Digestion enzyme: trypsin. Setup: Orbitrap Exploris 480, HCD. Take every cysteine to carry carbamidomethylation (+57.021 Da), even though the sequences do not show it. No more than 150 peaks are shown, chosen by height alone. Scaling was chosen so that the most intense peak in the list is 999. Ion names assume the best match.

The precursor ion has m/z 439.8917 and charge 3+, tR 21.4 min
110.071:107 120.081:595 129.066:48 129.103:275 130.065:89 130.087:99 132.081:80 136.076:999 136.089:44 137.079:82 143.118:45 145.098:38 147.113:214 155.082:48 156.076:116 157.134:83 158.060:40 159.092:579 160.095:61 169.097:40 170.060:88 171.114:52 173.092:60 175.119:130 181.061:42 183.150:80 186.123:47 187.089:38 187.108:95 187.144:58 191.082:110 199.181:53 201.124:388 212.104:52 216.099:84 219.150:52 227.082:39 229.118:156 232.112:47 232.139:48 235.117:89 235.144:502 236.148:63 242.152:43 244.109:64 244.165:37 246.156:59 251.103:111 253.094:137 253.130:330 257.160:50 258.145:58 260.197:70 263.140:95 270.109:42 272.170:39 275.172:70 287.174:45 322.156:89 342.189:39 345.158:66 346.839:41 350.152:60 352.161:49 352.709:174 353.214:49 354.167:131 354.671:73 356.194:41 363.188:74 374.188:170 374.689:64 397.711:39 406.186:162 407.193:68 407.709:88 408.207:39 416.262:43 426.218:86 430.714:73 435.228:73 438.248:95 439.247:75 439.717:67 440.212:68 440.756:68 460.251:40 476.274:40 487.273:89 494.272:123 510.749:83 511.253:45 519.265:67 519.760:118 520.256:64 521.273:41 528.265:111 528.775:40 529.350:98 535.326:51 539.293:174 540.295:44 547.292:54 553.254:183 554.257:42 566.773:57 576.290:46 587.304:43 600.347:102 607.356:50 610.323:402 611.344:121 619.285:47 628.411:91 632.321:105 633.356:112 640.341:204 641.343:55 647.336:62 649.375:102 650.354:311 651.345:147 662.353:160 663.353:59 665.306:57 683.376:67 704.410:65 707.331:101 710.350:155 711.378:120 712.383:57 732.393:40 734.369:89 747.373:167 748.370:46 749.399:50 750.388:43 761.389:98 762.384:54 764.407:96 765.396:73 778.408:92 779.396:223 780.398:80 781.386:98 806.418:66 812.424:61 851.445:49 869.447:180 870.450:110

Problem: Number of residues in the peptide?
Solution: The peptide has 12 residues.

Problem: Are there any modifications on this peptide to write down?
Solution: No, none to report.

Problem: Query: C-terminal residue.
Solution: That is histidine (H).

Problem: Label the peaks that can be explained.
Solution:
- 156.076: y(1)
- 253.130: y(2)
- 438.248: y(4)
- 539.293: y(5)
- 640.341: y(6)
- 711.378: y(7)
- 356.194: y(7)++
- 812.424: y(8)
- 869.447: y(9)
- 435.228: y(9)++
- 528.265: y(10)++
- 263.140: b(2)
- 235.117: y(2)-H2O
- 397.711: y(8)-H2O++
- 851.445: y(9)-H2O
- 426.218: y(9)-H2O++
- 519.265: y(10)-H2O++
- 235.144: a(2)
- 345.158: internal WGT
- 110.071: imm. H
- 136.076: imm. Y
- 159.092: imm. W
- 137.079: imm. Y M+1
- 160.095: imm. W M+1
- 236.148: a(2) M+1
- 540.295: y(5) M+1
- 641.343: y(6) M+1
- 712.383: y(7) M+1
- 870.450: y(9) M+1

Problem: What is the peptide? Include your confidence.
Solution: VYWGTATTGKPH [0.99]

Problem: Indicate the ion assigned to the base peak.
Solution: mz=136.076; ion=imm. Y; description=the immonium ion of tyrosine

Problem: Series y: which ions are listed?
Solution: y1, y2, y4, y5, y6, y7, y8, y9 and y10.

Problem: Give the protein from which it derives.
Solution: Tyrosine--tRNA ligase, cytoplasmic (Yars1, Q91WQ3), residues 38 to 49.